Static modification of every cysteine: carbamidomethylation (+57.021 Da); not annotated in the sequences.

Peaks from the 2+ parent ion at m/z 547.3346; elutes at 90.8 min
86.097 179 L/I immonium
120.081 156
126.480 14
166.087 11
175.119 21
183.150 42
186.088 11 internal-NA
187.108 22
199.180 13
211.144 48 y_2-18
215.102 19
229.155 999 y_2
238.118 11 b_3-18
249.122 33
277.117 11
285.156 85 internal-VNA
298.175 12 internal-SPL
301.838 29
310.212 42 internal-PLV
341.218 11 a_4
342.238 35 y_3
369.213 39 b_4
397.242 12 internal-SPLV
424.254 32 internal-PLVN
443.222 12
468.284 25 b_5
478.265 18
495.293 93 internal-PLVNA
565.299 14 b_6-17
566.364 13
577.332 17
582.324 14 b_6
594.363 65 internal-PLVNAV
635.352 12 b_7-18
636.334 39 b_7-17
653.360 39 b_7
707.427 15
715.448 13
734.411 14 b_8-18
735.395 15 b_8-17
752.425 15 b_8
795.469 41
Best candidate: ASPLVNAVIPL
P(correct): 0.99
Close rivals: none found
Share of listed intensity explained: 79%
Bonds covered: 6 of 10
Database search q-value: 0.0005
Organism: Sordaria macrospora
Neutral mass: 1092.655 Da
Order not shown by the fragments: A1-L4, P10-L11

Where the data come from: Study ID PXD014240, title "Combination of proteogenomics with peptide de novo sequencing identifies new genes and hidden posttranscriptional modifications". Species sampled: Sordaria macrospora. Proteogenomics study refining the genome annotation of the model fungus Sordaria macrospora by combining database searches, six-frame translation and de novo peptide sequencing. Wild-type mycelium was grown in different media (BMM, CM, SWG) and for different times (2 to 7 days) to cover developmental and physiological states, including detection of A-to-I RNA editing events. Conditions of this sample: strain: R19027 (wild type); genotype: wild type; genome: PRJNA391581; material: mycelium; time: 7 days; medium: BMM liquid medium; method: trypsin digestion, pH 8. The protease here was trypsin.